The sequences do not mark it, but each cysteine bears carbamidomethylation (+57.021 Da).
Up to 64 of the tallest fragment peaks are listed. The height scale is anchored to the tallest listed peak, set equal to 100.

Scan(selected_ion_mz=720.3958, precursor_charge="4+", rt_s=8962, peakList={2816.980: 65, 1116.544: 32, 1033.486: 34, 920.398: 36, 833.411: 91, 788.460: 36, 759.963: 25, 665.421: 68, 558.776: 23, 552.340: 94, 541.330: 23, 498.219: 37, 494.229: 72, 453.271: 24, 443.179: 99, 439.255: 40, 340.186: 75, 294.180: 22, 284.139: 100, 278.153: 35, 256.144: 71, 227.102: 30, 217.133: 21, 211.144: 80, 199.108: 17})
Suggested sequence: IPIEVLLEATKPTLPFPWLPETDMK
Confidence: 90%
Other possibilities: n/a
Elemental formula: C137H216N28O37S
Calculated mass: 2877.5602 Da
Matched intensity: 78%
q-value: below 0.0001
Precursor neutral mass: 2877.554 Da
Order not shown by the fragments: I1-P2, I3-E4, L7-L14, P15-F16, P17-W18, L19-E21, T22-D23, M24-K25
Fragment ions:
199.108 → internal PT
211.144 → b2
227.102 → internal PE
256.144 → internal PW-CO
278.153 → y2
284.139 → internal PW
340.186 → internal PIE
439.255 → internal PIEV
443.179 → internal PETD
453.271 → b4
494.229 → y4
552.340 → b5
558.776 → y9 2+
665.421 → b6
759.963 → b14 2+
833.411 → y7
1116.544 → y9

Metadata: The sample was sourced from Glycine max. Sample details: material: leaf; setting: growth chamber, vermiculite; time: 28 days after planting. enzyme=trypsin. Analysis was carried out on Q Exactive HF.